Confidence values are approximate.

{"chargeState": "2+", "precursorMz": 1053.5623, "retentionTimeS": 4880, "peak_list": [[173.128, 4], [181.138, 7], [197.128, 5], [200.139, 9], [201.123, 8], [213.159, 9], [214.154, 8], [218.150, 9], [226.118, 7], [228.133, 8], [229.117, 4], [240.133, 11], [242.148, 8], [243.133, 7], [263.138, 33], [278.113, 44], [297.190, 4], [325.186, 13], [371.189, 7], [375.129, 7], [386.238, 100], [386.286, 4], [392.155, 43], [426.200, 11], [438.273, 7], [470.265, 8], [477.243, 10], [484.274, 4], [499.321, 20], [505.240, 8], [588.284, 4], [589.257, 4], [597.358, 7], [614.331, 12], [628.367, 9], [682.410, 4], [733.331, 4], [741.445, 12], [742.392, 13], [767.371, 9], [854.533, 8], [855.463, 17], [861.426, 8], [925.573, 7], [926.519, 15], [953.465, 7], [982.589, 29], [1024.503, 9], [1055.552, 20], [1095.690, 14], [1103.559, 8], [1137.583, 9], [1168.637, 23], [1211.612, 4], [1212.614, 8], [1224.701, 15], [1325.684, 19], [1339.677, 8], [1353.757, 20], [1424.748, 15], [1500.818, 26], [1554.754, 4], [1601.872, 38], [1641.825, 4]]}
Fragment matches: 200.139: y(2)-H2O; 201.123: y(2)-NH3; 218.150: y(2); 228.133: NI internal; 240.133: PAA internal; 242.148: LGA internal; 243.133: EL internal; 278.113: b(2); 371.189: ELGA internal; 375.129: b(3)-NH3; 386.238: y(4); 392.155: b(3); 477.243: a(4); 499.321: y(5); 505.240: b(4); 588.284: b(5)-H2O; 589.257: b(5)-NH3; 628.367: y(6); 741.445: y(7); 742.392: y(14)-NH3^2; 854.533: y(8); 925.573: y(9); 982.589: y(10); 1095.690: y(11); 1224.701: y(12); 1353.757: y(13); 1500.818: y(14); 1601.872: y(15)
Rank 1: YNNITFEELGALLEIPAAK 99%
PTMs: none
Molecular formula: C97H152N22O30
Calculated monoisotopic mass: 2105.1045 Da
From protein: COP9 signalosome complex subunit 4 (COPS4, Q9BT78)
Protein positions: 316-334
Species: Homo sapiens

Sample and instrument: In terms of species, the sample is from Homo sapiens. Conditions of this sample: strain: HCA2-hTert; material: primary fibroblasts; genotype: wild type; treatment: heavy SILAC labeling (13C6 Arg, 13C6 Lys); time: 4 days of labeling; medium: SILAC MEM with 15% dialyzed FBS; setting: confluent quiescent culture; fraction: 6. Precursors were fragmented using HCD.